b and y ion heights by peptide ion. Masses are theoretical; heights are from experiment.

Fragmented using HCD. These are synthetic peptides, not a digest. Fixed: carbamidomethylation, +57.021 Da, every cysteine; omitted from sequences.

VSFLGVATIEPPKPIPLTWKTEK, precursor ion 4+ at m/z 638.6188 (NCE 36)
147.113 120 y1
187.108 210 b2
276.155 40 y2
334.176 100 b3
377.203 190 y3
396.716 20 y6(2+)
501.785 130 y8(2+)
504.282 40 b5
512.305 50 y13(3+)
558.327 20 y9(2+)
606.853 30 y10(2+)
670.900 50 y11(2+)
674.387 20 b7
691.377 130 y5
719.427 70 y12(2+)
759.440 80 b21(3+)
767.953 999 y13(2+)
775.435 20 b8
792.425 220 y6
823.979 130 b16(2+)
832.475 60 y14(2+)
888.519 30 b9
889.017 40 y15(2+)
905.509 60 y7
939.540 100 y16(2+)
975.059 110 y17(2+)
1002.562 370 y8
1053.104 90 y19(2+)
1212.699 280 y10
1340.794 30 y11
1437.846 70 y12
1534.899 140 y13

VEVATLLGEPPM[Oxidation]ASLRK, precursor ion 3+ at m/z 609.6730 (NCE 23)
229.118 539 b2
328.187 160 b3
399.224 60 b4
458.258 280 y8(2+)
500.271 60 b5
522.779 40 y9(2+)
551.290 529 y10(2+)
607.832 500 y11(2+)
613.356 80 b6
664.374 240 y12(2+)
714.898 430 y13(2+)
721.403 10 y6
726.440 60 b7
750.416 579 y14(2+)
783.461 10 b8
799.950 999 y15(2+)
818.455 20 y7
864.472 140 y16(2+)
915.508 80 y8
1101.572 30 y10

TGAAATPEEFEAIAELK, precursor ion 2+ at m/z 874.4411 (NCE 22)
147.113 10 y1
159.076 20 b2
230.114 120 b3
260.197 40 y2
301.151 170 b4
372.188 290 b5
389.239 30 y3
460.277 90 y4
473.235 519 b6
573.361 20 y5
638.327 90 y11(2+)
644.398 20 y6
688.851 90 y12(2+)
759.888 40 y14(2+)
773.440 20 y7
795.406 30 y15(2+)
828.373 10 b9
920.509 30 y8
1049.551 20 y9
1178.594 20 y10
1275.647 999 y11
1288.606 20 b13
1376.694 280 y12
1447.731 110 y13
1518.769 20 y14

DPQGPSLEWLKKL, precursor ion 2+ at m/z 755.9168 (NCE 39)
132.102 60 y1
213.087 430 b2
260.197 999 y2
341.146 340 b3
388.292 549 y3
398.167 260 b4
501.376 160 y4
557.337 50 y9(2+)
582.252 30 b6
585.848 20 y10(2+)
626.322 20 b11(2+)
687.455 150 y5
695.336 60 b7
698.403 130 y12(2+)
816.498 80 y6
824.378 80 b8
929.582 20 y7
1010.458 30 b9
1016.614 50 y8
1113.667 110 y9
1170.688 200 y10

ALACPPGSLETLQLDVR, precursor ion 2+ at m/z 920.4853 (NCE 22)
175.119 10 y1
185.128 20 b2
256.166 40 b3
274.187 40 y2
389.214 20 y3
416.196 140 b4
502.298 20 y4
513.249 30 b5
630.357 30 y5
664.364 10 y12(2+)
712.891 999 y13(2+)
754.355 20 b8
792.906 200 y14(2+)
828.425 50 y15(2+)
844.489 20 y7
867.439 10 b9
973.531 20 y8
1086.615 20 y9
1327.722 50 y12
1424.774 220 y13

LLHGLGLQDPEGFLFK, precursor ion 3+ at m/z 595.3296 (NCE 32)
147.113 100 y1
294.181 160 y2
352.726 30 b7(2+)
364.234 150 b3
407.265 110 y3
416.756 60 b8(2+)
419.229 729 y7(2+)
421.256 120 b4
474.269 70 b9(2+)
476.742 30 y8(2+)
534.340 170 b5
554.334 40 y4
591.361 569 b6
611.355 310 y5
704.445 460 b7
740.398 200 y6
819.438 50 b15(2+)
832.504 100 b8
837.451 999 y7
947.531 210 b9
952.477 290 y8
1080.536 10 y9

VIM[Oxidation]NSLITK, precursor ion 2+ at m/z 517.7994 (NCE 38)
147.113 440 y1
213.160 490 b2
248.160 999 y2
360.195 140 b3
361.245 569 y3
411.723 50 y7(2+)
468.265 70 y8(2+)
474.329 240 y4
561.270 50 b5
561.361 310 y5
674.354 10 b6
675.404 589 y6
787.438 20 b7
822.439 649 y7
935.523 70 y8

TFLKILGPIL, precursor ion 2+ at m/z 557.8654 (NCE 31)
132.102 240 y1
245.186 30 y2
249.123 440 b2
342.239 90 y3
362.207 80 b3
387.250 40 b7(2+)
399.260 180 y4
435.776 320 b8(2+)
490.302 30 b4
512.344 60 y5
603.386 130 b5
625.428 20 y6
716.471 160 b6
753.523 190 y7
773.492 999 b7
866.607 539 y8
870.545 60 b8
983.629 190 b9
1013.676 30 y9

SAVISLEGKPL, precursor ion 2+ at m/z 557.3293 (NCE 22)
132.102 240 y1
159.076 180 b2
229.155 899 y2
258.145 709 b3
371.229 270 b4
414.271 270 y4
428.761 100 y8(2+)
443.256 60 b9(2+)
458.261 180 b5
478.295 190 y9(2+)
491.782 290 b10(2+)
543.314 320 y5
571.345 70 b6
656.398 240 y6
700.388 190 b7
743.430 999 y7
757.409 90 b8
856.514 699 y8
885.504 470 b9
955.582 110 y9

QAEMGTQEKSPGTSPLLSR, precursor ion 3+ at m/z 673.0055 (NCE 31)
175.119 100 y1
200.103 150 b2
262.151 62 y2
293.190 175 y5(2+)
329.146 137 b3
336.706 37 y6(2+)
375.235 100 y3
464.267 325 y9(2+)
488.319 75 y4
507.783 37 y10(2+)
571.830 50 y11(2+)
585.372 562 y5
636.351 25 y12(2+)
672.404 250 y6
700.381 37 y13(2+)
750.904 62 y14(2+)
773.452 150 y7
779.415 237 y15(2+)
830.473 287 y8
844.935 175 y16(2+)
909.457 212 y17(2+)
927.526 999 y9
944.975 75 y18(2+)
1014.558 450 y10
1142.653 62 y11
1271.695 37 y12

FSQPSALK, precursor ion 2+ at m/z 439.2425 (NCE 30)
147.113 180 y1
235.108 150 b2
260.197 120 y2
331.234 70 y3
363.166 10 b3
418.266 90 y4
515.319 999 y5
643.377 110 y6
730.409 509 y7

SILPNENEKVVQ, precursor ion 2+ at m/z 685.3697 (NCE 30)
147.076 390 y1
201.123 689 b2
246.145 170 y2
314.207 140 b3
345.213 10 y3
473.308 50 y4
480.243 20 y8(2+)
528.770 999 y9(2+)
562.801 20 b10(2+)
585.312 270 y10(2+)
602.351 30 y5
716.394 50 y6
845.436 60 y7
959.479 90 y8
1056.532 470 y9
1124.595 50 b10
1169.616 50 y10
1223.663 40 b11

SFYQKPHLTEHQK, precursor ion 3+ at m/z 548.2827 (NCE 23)
147.113 30 y1
235.108 200 b2
275.171 20 y2
378.206 20 y6(2+)
398.171 20 b3
412.230 20 y3
444.722 30 b7(2+)
495.262 40 y8(2+)
501.264 20 b8(2+)
526.230 20 b4
541.273 20 y4
551.788 10 b9(2+)
559.309 80 y9(2+)
616.309 20 b10(2+)
623.339 140 y10(2+)
642.321 50 y5
684.838 70 b11(2+)
704.870 999 y11(2+)
748.868 60 b12(2+)
755.405 30 y6
778.404 20 y12(2+)
888.436 20 b7
989.516 30 y8